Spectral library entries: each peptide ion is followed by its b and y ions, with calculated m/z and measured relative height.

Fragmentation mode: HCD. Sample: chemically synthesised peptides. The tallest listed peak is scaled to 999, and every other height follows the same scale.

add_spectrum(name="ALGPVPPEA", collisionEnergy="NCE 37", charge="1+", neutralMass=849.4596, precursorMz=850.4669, Mz=np.array([185.128, 219.098, 242.150, 316.150, 339.203, 413.203, 438.271, 535.324]), intensity=np.array([10, 21, 19, 447, 20, 999, 9, 6]), assignment=["b_2+", "y_2+", "b_3+", "y_3+", "b_4+", "y_4+", "b_5+", "b_6+"])

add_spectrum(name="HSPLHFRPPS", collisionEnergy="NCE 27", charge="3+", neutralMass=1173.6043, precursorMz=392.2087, Mz=np.array([203.103, 225.098, 286.651, 300.155, 302.166, 322.151, 360.185, 370.696, 427.238, 435.235, 438.235, 456.257, 475.764, 486.762, 519.280, 572.294, 603.325, 740.384, 853.468]), intensity=np.array([74, 316, 155, 185, 3, 35, 13, 382, 29, 540, 35, 194, 82, 13, 159, 31, 999, 214, 35]), assignment=["y_2+", "b_2+", "b_5++", "y_3+", "y_5++", "b_3+", "b_6++", "y_6++", "y_7++", "b_4+", "b_7++", "y_4+", "y_8++", "b_8++", "y_9++", "b_5+", "y_5+", "y_6+", "y_7+"])

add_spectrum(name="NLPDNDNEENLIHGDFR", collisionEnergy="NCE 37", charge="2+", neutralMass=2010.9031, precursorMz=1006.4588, Mz=np.array([175.119, 228.134, 322.187, 325.187, 437.214, 440.214, 494.236, 631.295, 744.379, 786.856, 845.869, 857.463, 892.895, 971.506, 1041.412, 1100.548, 1229.591, 1343.634, 1458.661, 1572.704, 1687.731, 1784.783]), intensity=np.array([105, 45, 999, 24, 42, 11, 218, 479, 184, 10, 6, 77, 15, 126, 33, 101, 47, 70, 32, 26, 10, 31]), assignment=["y_1+", "b_2+", "y_2+", "b_3+", "y_3+", "b_4+", "y_4+", "y_5+", "y_6+", "y_13++", "b_15++", "y_7+", "y_15++", "y_8+", "b_9+", "y_9+", "y_10+", "y_11+", "y_12+", "y_13+", "y_14+", "y_15+"])

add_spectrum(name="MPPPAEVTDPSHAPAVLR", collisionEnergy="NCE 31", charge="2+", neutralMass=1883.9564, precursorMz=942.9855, Mz=np.array([175.119, 229.101, 288.203, 326.153, 555.361, 623.286, 626.398, 631.846, 722.354, 763.457, 780.412, 823.402, 828.939, 877.465, 938.429, 947.542, 1062.569, 1163.617, 1262.685, 1330.610, 1391.728, 1462.765, 1559.818, 1656.870]), intensity=np.array([36, 89, 14, 138, 82, 14, 44, 13, 20, 22, 150, 9, 999, 460, 36, 743, 57, 94, 68, 17, 34, 45, 202, 409]), assignment=["y_1+", "b_2+", "y_2+", "b_3+", "y_5+", "b_6+", "y_6+", "y_12++", "b_7+", "y_7+", "y_15++", "b_8+", "y_16++", "y_17++", "b_9+", "y_9+", "y_10+", "y_11+", "y_12+", "b_13+", "y_13+", "y_14+", "y_15+", "y_16+"])

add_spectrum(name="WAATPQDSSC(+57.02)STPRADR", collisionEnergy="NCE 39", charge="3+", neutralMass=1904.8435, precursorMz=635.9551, Mz=np.array([175.119, 181.095, 258.124, 290.146, 307.672, 329.161, 358.196, 361.183, 401.712, 430.208, 481.727, 525.243, 568.759, 614.337, 626.273, 690.302, 715.385, 738.828, 789.352, 824.871, 860.389, 866.373, 944.411, 1049.479, 1136.511, 1251.538]), intensity=np.array([838, 68, 733, 44, 37, 281, 33, 98, 29, 26, 54, 59, 979, 40, 332, 240, 16, 999, 100, 164, 126, 13, 32, 15, 14, 15]), assignment=["y_1+", "y_3++", "b_2+", "y_2+", "y_5++", "b_3+", "y_6++", "y_3+", "y_7++", "b_4+", "y_8++", "y_9++", "y_10++", "y_5+", "y_11++", "y_12++", "y_6+", "y_13++", "y_14++", "y_15++", "y_16++", "b_16++", "b_9+", "y_9+", "y_10+", "y_11+"])